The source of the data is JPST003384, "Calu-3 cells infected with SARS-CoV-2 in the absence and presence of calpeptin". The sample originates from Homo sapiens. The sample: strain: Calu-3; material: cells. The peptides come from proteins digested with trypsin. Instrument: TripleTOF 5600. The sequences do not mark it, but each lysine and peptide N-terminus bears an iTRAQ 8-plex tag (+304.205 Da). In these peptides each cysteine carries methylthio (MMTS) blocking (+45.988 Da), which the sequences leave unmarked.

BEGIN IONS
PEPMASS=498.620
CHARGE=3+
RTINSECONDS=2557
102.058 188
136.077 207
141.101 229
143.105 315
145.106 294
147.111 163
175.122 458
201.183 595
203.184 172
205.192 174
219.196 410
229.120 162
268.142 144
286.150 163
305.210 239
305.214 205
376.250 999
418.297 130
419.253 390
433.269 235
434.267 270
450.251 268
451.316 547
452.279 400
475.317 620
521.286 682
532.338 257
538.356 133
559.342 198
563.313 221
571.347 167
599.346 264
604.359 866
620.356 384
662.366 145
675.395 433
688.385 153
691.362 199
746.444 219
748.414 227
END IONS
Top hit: AVEAAQVAFQR
Confidence: 99%
PTMs: only the fixed ones; Chemical formula: C59[13C]7H108N19[15N]O19; Cleavages seen: 9 of 10; Source protein: Retinaldehyde dehydrogenase 3 (ALDH1A3, P47895); Taxon: Homo sapiens; Observed mass: 1492.838 Da
Identified fragments:
y_1	175.122
y_3	450.251
y_4	521.286
y_5	620.356
y_6	748.414
b_1	376.250
b_2	475.317
b_3	604.359
b_4	675.395
b_5	746.444
y_2-NH3	286.150
internal-VE	229.120
tag ion	305.214